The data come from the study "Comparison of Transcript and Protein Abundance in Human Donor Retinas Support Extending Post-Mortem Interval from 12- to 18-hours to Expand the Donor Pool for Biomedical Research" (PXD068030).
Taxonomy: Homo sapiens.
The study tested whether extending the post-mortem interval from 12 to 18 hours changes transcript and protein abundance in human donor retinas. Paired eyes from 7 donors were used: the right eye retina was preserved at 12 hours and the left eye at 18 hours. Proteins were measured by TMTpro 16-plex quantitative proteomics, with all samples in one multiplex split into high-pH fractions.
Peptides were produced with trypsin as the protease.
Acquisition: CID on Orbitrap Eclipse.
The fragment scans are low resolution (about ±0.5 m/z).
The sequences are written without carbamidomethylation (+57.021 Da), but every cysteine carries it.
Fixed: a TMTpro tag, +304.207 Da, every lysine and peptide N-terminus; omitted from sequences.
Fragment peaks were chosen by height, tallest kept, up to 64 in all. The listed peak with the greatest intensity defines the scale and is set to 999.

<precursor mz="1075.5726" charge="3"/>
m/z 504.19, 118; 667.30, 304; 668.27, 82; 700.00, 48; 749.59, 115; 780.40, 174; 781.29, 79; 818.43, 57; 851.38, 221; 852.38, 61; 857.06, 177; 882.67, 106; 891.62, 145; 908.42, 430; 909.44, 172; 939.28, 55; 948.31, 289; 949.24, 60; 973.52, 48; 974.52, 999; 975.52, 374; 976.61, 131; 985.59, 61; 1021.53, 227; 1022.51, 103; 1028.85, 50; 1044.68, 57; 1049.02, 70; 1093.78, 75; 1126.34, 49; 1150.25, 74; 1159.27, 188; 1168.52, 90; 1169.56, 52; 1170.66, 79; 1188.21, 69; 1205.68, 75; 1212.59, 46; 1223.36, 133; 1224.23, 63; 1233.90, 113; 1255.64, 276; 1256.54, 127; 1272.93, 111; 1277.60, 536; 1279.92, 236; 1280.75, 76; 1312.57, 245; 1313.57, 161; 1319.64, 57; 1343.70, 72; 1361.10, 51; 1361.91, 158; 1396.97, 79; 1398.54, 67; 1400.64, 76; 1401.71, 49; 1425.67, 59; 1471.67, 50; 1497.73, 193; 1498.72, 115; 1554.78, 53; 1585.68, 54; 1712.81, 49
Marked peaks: y4 (504.19), y5 (667.30), y6 (780.40), y7 (851.38), y8 (908.42), y9 (1021.53), y10 (1168.52), y11 (1255.64), y12 (1312.57), y13 (1425.67), y22²⁺ (1126.34), b5 (818.43), b7 (974.52), b9 (1170.66), b12 (1497.73), b12²⁺ (749.59), b13 (1554.78), b15 (1712.81), b15²⁺ (857.06), b18²⁺ (985.59), b21²⁺ (1159.27), b23²⁺ (1223.36), b24²⁺ (1279.92), b26²⁺ (1396.97), b16-H2O²⁺ (891.62), b21-H2O²⁺ (1150.25), y5+i (668.27), y6+i (781.29), y7+i (852.38), y8+i (909.44), b7+i (975.52), y9+i (1022.51), y10+i (1169.56), y11+i (1256.54), y12+i (1313.57), b12+i (1498.72)
Peptide: ALEEAGVPVDLVGGTSIGSFIGALYAEER
ID confidence: almost certain
Could also be: none
Formula: C138[13C]7H231N33[15N]2O47 | Precursor error: +0.7 ppm | Intensity explained: 69% | Backbone bonds with an ion: 17 of 28 | Protein match: Patatin-like phospholipase domain-containing protein 6 (PNPLA6, Q8IY17) | Neutral mass: 3223.696 Da | Order taken from the database: A1-A5, G6-V7, P8-V9, D10-V12, G14-T15, E27-R29